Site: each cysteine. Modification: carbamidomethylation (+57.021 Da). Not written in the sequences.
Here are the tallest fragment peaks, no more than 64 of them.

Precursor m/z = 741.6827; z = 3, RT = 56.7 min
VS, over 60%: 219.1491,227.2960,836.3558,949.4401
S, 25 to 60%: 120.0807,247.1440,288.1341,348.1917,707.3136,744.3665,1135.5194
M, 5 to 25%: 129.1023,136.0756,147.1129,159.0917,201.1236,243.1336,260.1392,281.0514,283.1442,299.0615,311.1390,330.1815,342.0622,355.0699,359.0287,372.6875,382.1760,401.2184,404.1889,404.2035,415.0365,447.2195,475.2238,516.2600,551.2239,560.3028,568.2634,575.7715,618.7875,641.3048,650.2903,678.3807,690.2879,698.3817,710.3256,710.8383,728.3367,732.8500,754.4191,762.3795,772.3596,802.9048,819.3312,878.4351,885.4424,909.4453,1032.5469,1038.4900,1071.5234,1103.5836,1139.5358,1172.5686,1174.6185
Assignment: EGFGHLSPTGTTEFW[Oxidation]LGNEK, possible, 40%; another sequence or form, possible, 60%
Precursor neutral mass: 2222.026 Da
Peak annotations:
mz,ion
120.0807,F immonium
744.3665,y6-H2O
909.4453,y7
372.6875,y6-H2O^2+
447.2195,y4
159.0917,W immonium
560.3028,y5
1038.4900,y8
728.3367,b7
710.3256,b7-H2O
129.1023,y1-H2O
641.3048,b6
147.1129,y1
404.1889,b8-H2O^2+
762.3795,y6
1139.5358,y9

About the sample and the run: The sample was taken from Homo sapiens. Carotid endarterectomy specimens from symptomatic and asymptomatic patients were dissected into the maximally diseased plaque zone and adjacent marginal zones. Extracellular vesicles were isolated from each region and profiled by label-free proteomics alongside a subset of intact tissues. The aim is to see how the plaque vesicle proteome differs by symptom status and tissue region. The proteins were cleaved with trypsin. The fragmentation method was HCD, and the measurements were made on Orbitrap Exploris 480.